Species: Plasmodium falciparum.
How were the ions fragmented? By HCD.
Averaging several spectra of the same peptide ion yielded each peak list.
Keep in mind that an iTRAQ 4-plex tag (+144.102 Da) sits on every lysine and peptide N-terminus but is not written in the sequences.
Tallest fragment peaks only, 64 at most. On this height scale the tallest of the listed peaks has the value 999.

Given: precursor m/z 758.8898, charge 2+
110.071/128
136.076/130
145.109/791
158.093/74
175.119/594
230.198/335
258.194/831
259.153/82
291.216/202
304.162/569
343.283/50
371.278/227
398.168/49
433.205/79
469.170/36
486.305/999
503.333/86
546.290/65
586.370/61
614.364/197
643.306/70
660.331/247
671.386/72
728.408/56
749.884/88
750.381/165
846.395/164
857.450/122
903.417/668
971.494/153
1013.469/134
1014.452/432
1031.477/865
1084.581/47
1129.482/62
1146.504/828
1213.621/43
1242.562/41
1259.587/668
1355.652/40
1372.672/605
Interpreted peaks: 175.119 [y1 +R]; 304.162 [y2 +E]; 433.205 [y3 +E]; 546.290 [y4 +L]; 660.331 [y5 +N]; 846.395 [y7 +GE]; 903.417 [y8 +G]; 1031.477 [y9 +Q]; 1146.504 [y10 +D]; 1259.587 [y11 +I]; 258.194 [b1 +L]; 371.278 [b2 +I]; 486.305 [b3 +D]; 614.364 [b4 +Q]; 671.386 [b5 +G]; 728.408 [b6 +G]; 857.450 [b7 +E]; 971.494 [b8 +N]; 1084.581 [b9 +L]; 1213.621 [b10 +E]; 158.093 [y1-NH3]; 643.306 [y5-NH3]; 1013.469 [y9-H2O]; 1014.452 [y9-NH3]; 1129.482 [y10-NH3]; 1242.562 [y11-NH3]; 230.198 [a1]; 343.283 [a2]; 586.370 [a4]; 749.884 [parent-H2O^2+]; 750.381 [parent-NH3^2+]; 145.109 [whole tag]
Likeliest peptide: LIDQGGENLEER (99%)
Modified residues: only the fixed ones
Matched intensity: 88%
Order not fixed by the main ion series: none